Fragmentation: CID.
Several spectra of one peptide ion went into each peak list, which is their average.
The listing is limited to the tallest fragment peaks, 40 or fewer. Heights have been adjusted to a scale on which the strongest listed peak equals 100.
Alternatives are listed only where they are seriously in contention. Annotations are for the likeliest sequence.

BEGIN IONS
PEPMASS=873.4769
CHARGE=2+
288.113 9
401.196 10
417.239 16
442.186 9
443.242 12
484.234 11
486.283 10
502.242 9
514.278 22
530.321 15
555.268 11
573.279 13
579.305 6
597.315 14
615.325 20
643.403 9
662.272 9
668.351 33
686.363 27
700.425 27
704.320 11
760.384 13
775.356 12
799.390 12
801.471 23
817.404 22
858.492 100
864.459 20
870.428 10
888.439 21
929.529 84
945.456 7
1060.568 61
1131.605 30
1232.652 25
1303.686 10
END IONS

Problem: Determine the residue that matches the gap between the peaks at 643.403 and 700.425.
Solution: The peaks are 57.022 apart, matching glycine (G) with residue mass 57.021.

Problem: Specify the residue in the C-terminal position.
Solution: Arginine, i.e. R.

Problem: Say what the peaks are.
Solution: 417.239: y3 +ELR, 530.321: y4 +I, 643.403: y5 +L, 700.425: y6 +G, 801.471: y7 +T, 858.492: y8 +G, 929.529: y9 +A, 1060.568: y10 +M, 1131.605: y11 +A, 1232.652: y12 +T, 1303.686: y13 +A, 760.384: y15^2 +SE, 443.242: b4, 514.278: b5 +A, 615.325: b6 +T, 686.363: b7 +A, 817.404: b8 +M, 888.439: b9 +A, 945.456: b10 +G, 597.315: b6-H2O, 668.351: b7-H2O, 799.390: b8-H2O, 870.428: b9-H2O, 486.283: a5, 864.459: precursor-H2O^2, 288.113: int SEA, 401.196: int ISEA

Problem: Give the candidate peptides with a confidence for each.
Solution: LISEATAMAGTGLIELR - 99%

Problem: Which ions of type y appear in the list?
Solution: y3, y4, y5, y6, y7, y8, y9, y10, y11, y12, y13 and y15.

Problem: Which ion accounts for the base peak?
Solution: The ion y8 accounts for m/z 858.492: the last 8 residues (GTGLIELR), charge 1+.

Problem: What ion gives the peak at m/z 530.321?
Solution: The peak at m/z 530.321 is the ion y4, which here means the last 4 residues (IELR), charge 1+.

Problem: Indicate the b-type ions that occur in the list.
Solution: b4, b5, b6, b7, b8, b9 and b10.